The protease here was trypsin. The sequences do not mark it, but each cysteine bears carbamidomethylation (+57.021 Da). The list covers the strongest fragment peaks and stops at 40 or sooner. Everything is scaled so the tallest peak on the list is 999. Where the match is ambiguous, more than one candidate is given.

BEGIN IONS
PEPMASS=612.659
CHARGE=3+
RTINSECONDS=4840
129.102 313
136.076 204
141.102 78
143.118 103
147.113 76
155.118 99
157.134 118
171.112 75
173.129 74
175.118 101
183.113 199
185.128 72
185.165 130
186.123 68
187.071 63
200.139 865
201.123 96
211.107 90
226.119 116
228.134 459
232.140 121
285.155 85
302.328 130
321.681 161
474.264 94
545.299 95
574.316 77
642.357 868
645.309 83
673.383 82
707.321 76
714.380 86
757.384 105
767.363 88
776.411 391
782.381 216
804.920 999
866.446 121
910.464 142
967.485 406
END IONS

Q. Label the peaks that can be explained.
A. 175.118: y1; 232.140: y2; 474.264: y4; 545.299: y5; 642.357: y6; 321.681: y6(2+); 757.384: y7; 776.411: y14(2+); 804.920: y15(2+); 228.134: b2; 285.155: b3; 211.107: b2-NH3; 200.139: a2; 143.118: LG-CO internal; 157.134: AI-CO internal; 171.112: LG internal; 185.128: AI internal; 187.071: EG internal

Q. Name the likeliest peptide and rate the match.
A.
1) NLGPLDREAIDPALEGR (0.99)

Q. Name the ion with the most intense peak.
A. The identity of the m/z 804.920 peak is y15(2+): the last 15 residues (GPLDREAIDPALEGR), charge 2+.